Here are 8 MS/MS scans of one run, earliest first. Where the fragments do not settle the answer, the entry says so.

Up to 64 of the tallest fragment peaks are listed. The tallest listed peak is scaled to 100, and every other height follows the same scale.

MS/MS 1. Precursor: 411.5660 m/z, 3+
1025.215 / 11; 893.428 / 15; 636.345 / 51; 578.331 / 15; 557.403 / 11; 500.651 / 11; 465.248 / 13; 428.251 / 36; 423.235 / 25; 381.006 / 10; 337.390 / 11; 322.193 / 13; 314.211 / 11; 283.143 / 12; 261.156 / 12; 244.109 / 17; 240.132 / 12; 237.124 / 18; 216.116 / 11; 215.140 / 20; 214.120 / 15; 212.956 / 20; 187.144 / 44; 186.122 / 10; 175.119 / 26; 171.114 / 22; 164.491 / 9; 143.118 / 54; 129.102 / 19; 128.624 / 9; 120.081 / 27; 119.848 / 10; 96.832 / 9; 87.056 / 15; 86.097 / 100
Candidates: no peptide assigned

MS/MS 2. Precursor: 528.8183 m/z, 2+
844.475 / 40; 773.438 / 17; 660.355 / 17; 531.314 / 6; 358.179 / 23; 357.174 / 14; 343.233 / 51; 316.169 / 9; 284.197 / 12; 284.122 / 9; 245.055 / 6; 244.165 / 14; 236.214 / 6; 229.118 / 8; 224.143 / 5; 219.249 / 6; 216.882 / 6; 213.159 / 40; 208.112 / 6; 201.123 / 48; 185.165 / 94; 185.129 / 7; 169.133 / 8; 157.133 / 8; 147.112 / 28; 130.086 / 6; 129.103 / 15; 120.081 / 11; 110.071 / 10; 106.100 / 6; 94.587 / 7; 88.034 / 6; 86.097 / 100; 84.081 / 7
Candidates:
1. VIALEGDIVK | good, 95%
Share of listed intensity explained: 69%
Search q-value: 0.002
Protein's organism: Bos taurus
Assignments: 84.081 (imm. K-NH3), 86.097 (imm. L/I), 129.103 (y1-H2O), 130.086 (y1-NH3), 147.112 (y1), 157.133 (internal IA-CO), 185.129 (internal IA), 185.165 (a2), 201.123 (internal DI-CO), 213.159 (b2), 229.118 (internal DI), 284.197 (b3), 531.314 (y5), 660.355 (y6), 773.438 (y7), 844.475 (y8)

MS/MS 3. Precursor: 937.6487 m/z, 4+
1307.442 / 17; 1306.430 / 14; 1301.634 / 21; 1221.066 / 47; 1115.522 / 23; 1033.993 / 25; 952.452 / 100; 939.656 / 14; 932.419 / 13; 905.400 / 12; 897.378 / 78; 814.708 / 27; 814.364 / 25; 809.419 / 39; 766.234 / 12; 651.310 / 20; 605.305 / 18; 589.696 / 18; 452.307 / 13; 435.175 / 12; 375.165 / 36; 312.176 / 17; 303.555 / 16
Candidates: no peptide assigned

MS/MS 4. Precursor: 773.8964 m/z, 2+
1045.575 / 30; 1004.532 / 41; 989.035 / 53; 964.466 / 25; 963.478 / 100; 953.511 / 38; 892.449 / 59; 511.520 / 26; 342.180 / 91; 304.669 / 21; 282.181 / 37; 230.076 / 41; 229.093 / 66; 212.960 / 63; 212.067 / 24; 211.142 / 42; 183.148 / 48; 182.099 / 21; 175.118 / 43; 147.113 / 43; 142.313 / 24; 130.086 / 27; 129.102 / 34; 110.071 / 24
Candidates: no peptide assigned

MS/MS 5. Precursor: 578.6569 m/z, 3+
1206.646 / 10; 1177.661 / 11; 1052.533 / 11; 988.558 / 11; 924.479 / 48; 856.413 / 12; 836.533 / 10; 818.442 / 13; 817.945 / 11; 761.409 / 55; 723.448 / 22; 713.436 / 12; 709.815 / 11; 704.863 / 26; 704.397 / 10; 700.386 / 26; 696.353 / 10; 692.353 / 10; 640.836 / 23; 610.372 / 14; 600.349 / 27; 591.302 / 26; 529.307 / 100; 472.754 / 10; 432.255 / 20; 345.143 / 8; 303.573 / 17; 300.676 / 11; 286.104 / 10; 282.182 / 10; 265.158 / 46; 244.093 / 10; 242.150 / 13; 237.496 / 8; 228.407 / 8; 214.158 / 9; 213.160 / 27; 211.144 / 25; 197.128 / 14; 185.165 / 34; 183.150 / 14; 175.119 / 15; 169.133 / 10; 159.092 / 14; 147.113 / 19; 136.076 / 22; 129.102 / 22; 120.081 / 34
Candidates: no confident match

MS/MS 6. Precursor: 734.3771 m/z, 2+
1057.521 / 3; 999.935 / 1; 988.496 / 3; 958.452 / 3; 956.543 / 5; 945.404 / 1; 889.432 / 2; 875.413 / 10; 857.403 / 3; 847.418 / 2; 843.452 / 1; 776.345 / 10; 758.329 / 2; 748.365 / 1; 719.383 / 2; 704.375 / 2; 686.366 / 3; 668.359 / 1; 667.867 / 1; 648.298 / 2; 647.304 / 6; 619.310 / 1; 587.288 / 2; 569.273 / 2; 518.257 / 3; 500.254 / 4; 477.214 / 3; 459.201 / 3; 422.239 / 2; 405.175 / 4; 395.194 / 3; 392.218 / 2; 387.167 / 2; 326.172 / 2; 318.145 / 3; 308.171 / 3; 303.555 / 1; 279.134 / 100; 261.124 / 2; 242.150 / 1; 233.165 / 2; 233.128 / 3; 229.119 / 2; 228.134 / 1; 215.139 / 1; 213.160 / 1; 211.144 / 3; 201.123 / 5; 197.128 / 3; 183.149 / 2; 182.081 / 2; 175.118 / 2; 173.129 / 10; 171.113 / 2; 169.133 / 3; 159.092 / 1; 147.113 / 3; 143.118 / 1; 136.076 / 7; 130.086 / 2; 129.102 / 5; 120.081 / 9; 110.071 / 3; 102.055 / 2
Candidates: no peptide assigned

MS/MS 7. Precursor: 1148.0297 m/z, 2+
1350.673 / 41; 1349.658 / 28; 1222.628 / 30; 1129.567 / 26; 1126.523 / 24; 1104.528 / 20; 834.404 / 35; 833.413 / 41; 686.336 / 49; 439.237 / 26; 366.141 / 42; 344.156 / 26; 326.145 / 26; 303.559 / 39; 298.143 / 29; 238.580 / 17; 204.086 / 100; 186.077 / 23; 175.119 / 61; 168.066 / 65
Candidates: none found

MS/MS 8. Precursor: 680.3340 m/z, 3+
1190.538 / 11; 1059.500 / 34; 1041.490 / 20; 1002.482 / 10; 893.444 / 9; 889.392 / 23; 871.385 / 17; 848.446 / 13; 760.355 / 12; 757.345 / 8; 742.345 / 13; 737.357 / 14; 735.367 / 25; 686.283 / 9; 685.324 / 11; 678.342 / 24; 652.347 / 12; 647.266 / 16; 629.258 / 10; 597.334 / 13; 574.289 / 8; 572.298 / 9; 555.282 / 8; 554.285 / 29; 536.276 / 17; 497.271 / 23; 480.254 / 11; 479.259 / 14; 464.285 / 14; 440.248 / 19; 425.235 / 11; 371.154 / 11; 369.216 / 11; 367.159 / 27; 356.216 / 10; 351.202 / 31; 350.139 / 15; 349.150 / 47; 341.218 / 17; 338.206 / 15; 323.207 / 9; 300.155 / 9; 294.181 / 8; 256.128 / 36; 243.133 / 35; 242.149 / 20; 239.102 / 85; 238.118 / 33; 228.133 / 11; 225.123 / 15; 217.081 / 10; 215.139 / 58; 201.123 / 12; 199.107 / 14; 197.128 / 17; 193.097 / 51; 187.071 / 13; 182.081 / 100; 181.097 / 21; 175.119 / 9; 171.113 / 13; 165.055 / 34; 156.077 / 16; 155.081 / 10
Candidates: no peptide assigned

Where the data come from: Taxon: Bos taurus. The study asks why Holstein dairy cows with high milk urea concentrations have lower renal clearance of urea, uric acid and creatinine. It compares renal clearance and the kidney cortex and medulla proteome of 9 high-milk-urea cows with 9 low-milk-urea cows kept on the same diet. Sample details: strain: German Holstein; material: kidney cortex and medulla; medium: total mixed ration, 15% crude protein. Enzymatic digestion was performed using trypsin. Acquisition was done on Q Exactive HF.